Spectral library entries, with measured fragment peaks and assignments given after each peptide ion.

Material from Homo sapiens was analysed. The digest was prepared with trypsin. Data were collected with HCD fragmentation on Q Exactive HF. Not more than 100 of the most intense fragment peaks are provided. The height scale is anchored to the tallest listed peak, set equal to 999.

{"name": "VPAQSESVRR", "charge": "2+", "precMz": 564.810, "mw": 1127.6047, "peaks": [[84.045, 17, "immonium E-H2O"], [84.082, 91], [98.061, 10], [101.072, 64, "immonium Q"], [102.055, 14, "immonium E"], [112.088, 95, "immonium R-NH3"], [116.071, 17], [129.103, 76], [141.103, 117, "int PA-CO"], [157.109, 37, "y1-H2O"], [158.093, 15, "y1-NH3"], [169.098, 114, "int PA"], [169.135, 143, "a2"], [175.120, 377, "y1"], [181.096, 11], [186.124, 12], [197.129, 129, "b2"], [207.725, 38], [207.749, 15], [211.155, 11], [226.156, 31], [244.166, 35], [250.155, 18, "b3-H2O"], [268.166, 43, "b3"], [269.164, 10], [285.194, 13], [297.157, 123, "int PAQ"], [361.219, 13], [367.204, 14, "y6^2+"], [396.223, 16, "b4"], [413.714, 13], [422.723, 19, "y7-NH3^2+"], [428.224, 12], [431.232, 49, "y7^2+"], [437.228, 38], [466.751, 106, "y8^2+"], [472.248, 15], [485.258, 16], [498.255, 35], [500.292, 35, "y4-NH3"], [506.271, 33, "y9-H2O^2+"], [506.766, 250, "y9-NH3^2+"], [515.278, 999, "y9^2+"], [517.323, 47, "y4"], [540.807, 13], [543.799, 13], [547.298, 35], [549.808, 11], [555.807, 117, "parent-H2O^2+"], [556.300, 186, "parent-NH3^2+"], [577.292, 17], [629.341, 21, "y5-NH3"], [716.372, 110, "y6-NH3"], [733.396, 78, "y6"], [758.381, 17], [776.395, 47], [827.422, 12], [843.427, 12], [844.432, 79, "y7-NH3"], [855.435, 51], [861.454, 42, "y7"], [872.460, 37], [873.449, 52], [915.467, 93, "y8-NH3"], [932.492, 84, "y8"], [954.503, 64, "b9"], [972.500, 63], [1012.520, 38, "y9-NH3"], [1029.548, 16, "y9"], [1043.845, 16]]}
ID confidence: 99%

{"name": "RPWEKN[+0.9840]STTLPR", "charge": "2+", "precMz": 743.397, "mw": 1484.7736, "peaks": [[112.087, 76, "immonium R-NH3"], [115.087, 36], [129.682, 20], [140.082, 32], [150.988, 21], [157.109, 207, "y1-H2O"], [175.120, 121, "y1"], [210.026, 182], [237.135, 40, "b2-NH3"], [249.987, 73], [254.162, 119, "b2"], [255.146, 331, "y2-NH3"], [256.144, 23], [267.999, 22], [272.173, 173, "y2"], [303.385, 73], [323.975, 24], [362.021, 70], [364.020, 22], [368.230, 29, "y3-NH3"], [380.998, 119], [381.996, 205], [385.258, 36, "y3"], [399.974, 158], [401.968, 23], [413.183, 22, "int PWE"], [422.229, 37, "b3-H2O"], [427.289, 22], [541.291, 25, "a4"], [569.284, 139, "b4"], [586.312, 35], [593.815, 39], [616.818, 23, "y10^2+"], [630.361, 34], [665.348, 70, "y11^2+"], [674.385, 982, "y6"], [679.371, 28, "b5-H2O"], [680.356, 111, "b5-NH3"], [697.382, 435, "b5"], [713.378, 32], [713.878, 222], [715.394, 76], [721.392, 154], [721.885, 43], [725.389, 32], [725.879, 104], [734.393, 592, "parent-H2O^2+"], [734.887, 999, "parent-NH3^2+"], [771.412, 29], [772.391, 37, "y7-NH3"], [789.415, 484, "y7"], [794.393, 94, "b6-H2O"], [795.383, 98, "b6-NH3"], [812.407, 677, "b6"], [917.505, 109, "y8"], [1044.142, 30], [1044.387, 27], [1046.551, 25, "y9"], [1186.616, 114], [1197.615, 25], [1214.624, 95, "b10"], [1232.641, 92, "y10"], [1329.686, 167, "y11"]]}
ID confidence: 99%

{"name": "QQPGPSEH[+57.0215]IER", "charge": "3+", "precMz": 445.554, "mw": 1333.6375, "peaks": [[101.072, 149, "a1"], [102.056, 15, "immonium E"], [110.072, 93, "immonium H"], [112.088, 29, "immonium R-NH3"], [116.071, 19], [127.087, 165], [128.082, 327], [128.093, 13], [129.066, 467], [129.103, 65], [134.994, 14], [136.076, 14], [146.093, 298], [149.046, 77], [155.082, 190], [157.098, 19], [158.093, 31, "y1-NH3"], [160.043, 44], [165.005, 18], [167.056, 236], [167.082, 42], [168.056, 12], [175.120, 223, "y1"], [176.020, 16], [178.054, 53], [181.098, 14], [192.017, 16], [194.030, 14], [195.077, 82], [209.092, 13], [210.026, 395], [211.120, 260], [212.042, 20], [212.104, 92], [217.011, 139], [220.011, 12], [223.069, 56], [224.103, 19], [225.044, 50], [235.022, 592], [235.058, 256], [239.115, 247, "b2-H2O"], [240.098, 212, "b2-NH3"], [257.125, 74, "b2"], [265.031, 18], [292.129, 17], [304.163, 48, "y2"], [306.167, 30, "y4^2+"], [306.662, 17], [341.018, 86], [342.999, 49], [359.030, 999], [360.182, 71, "y9^3+"], [364.038, 15], [370.690, 49, "y5^2+"], [393.191, 35, "b4-H2O"], [396.863, 18], [405.200, 60, "y6-H2O^2+"], [414.206, 155, "y6^2+"], [417.246, 75, "y3"], [419.200, 67], [428.046, 59], [428.201, 14], [429.030, 15], [429.090, 29], [433.875, 75], [434.219, 125], [439.553, 71, "parent-H2O^3+"], [439.880, 54, "parent-NH3^3+"], [453.724, 68, "y7-H2O^2+"], [457.238, 13], [462.732, 580, "y7^2+"], [473.725, 14], [482.238, 90, "y8-H2O^2+"], [491.243, 699, "y8^2+"], [511.258, 86], [531.265, 19], [539.769, 315, "y9^2+"], [554.306, 51], [565.240, 14], [594.301, 18, "y4-NH3"], [595.291, 33, "b6"], [595.782, 13], [611.331, 68, "y4"], [683.352, 35], [740.376, 65, "y5"], [750.341, 17, "int PSEH[+57.0215]IE"], [770.378, 44], [807.363, 34], [809.385, 29], [825.376, 14], [827.404, 178, "y6"], [867.438, 20], [886.405, 13], [904.415, 13], [907.425, 16, "y7-NH3"], [924.457, 158, "y7"], [964.456, 17, "y8-NH3"], [981.479, 178, "y8"], [1045.426, 14]]}
ID confidence: 90%